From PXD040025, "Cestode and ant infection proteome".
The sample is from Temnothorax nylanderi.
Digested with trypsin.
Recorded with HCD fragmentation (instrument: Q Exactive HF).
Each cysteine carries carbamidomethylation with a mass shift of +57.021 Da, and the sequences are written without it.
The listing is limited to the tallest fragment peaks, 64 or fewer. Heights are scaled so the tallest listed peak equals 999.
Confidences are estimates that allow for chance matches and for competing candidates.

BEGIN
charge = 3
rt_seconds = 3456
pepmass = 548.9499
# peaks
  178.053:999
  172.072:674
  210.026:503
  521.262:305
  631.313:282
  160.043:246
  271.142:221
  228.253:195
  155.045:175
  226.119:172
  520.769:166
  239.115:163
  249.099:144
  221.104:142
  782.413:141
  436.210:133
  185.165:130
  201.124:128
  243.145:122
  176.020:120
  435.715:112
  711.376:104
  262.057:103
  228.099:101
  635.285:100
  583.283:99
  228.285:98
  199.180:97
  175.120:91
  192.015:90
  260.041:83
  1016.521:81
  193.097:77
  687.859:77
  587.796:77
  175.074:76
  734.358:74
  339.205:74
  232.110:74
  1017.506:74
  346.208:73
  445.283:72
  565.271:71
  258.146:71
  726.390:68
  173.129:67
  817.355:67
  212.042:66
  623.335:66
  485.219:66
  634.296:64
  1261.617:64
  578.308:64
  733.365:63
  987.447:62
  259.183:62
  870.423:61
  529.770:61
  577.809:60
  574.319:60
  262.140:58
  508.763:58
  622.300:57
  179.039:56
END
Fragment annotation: 346.208 = y3+ +AQK; 445.283 = y4+ +V; 574.319 = y5+ +E; 711.376 = y6+ +H; 782.413 = y7+ +A; 1016.521 = y9+ +SF; 508.763 = y9++; 587.796 = y11++ +SA; 1261.617 = y12+ +S; 631.313 = y12++; 687.859 = y13++ +I; 172.072 = b2+ +GN; 271.142 = b3+ +V; 258.146 = y2-NH3+; 622.300 = y12-H2O++; 155.045 = b2-NH3+; 243.145 = a3+
First choice: GNVISSASFAHEVAQK
Match confidence: 0.99
Other possibilities: none found
Mods: none | Explained intensity: 28% | Backbone bonds with an ion: 10 of 15